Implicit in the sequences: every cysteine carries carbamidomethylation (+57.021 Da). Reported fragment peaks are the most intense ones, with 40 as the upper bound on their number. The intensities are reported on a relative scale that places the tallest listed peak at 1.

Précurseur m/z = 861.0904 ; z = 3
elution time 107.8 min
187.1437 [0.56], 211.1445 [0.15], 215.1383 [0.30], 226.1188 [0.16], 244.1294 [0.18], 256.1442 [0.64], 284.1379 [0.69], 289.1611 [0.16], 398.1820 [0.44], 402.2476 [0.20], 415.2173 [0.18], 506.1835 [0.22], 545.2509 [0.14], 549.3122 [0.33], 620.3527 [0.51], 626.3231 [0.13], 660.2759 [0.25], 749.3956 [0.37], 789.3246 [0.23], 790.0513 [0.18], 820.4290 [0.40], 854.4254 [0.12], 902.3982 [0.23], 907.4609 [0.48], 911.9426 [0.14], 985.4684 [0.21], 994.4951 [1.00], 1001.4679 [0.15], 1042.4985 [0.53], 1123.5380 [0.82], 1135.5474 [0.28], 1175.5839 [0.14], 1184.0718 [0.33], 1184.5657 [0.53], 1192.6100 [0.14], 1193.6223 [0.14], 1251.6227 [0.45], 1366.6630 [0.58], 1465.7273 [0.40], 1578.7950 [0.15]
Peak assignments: 289.1611 y2 +NR, 402.2476 y3 +I, 549.3122 y4 +F, 620.3527 y5 +A, 749.3956 y6 +E, 820.4290 y7 +A, 907.4609 y8 +S, 994.4951 y9 +S, 1123.5380 y10 +E, 1251.6227 y11 +K, 626.3231 y11++, 1366.6630 y12 +D, 1465.7273 y13 +V, 1578.7950 y14 +I, 854.4254 y15++ +E, 911.9426 y16++ +D, 985.4684 y17++ +F, 1042.4985 y18++ +N, 1135.5474 y19++ +W, 1184.0718 y20++ +P, 215.1383 b2 +IT, 187.1437 a2, 244.1294 int. DK, 256.1442 int. PW-CO, 284.1379 int. PW, 398.1820 int. PWN, 506.1835 int. NFDE, 545.2509 int. PWNF, 660.2759 int. PWNFD, 789.3246 int. PWNFDE, 1184.5657 y20++ isotope
Best candidate: ITPWNFDEIVDKESSAEAFINR (99%)
PTMs: none
Monoisotopic mass: 2580.2496 Da
Mass error: -0.1 ppm
Matched intensity: 89%
Cleavages seen: 19 of 21
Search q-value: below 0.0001
Organism: Streptococcus mutans
Measured neutral mass: 2580.249 Da
Order taken from the database: I1-T2, N21-R22

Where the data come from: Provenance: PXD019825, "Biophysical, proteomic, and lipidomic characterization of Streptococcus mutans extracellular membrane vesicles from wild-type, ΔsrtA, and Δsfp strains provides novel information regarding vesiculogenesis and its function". The origin of the sample is Streptococcus mutans serotype C. Proteolysis: trypsin. Spectra were acquired on Q Exactive HF.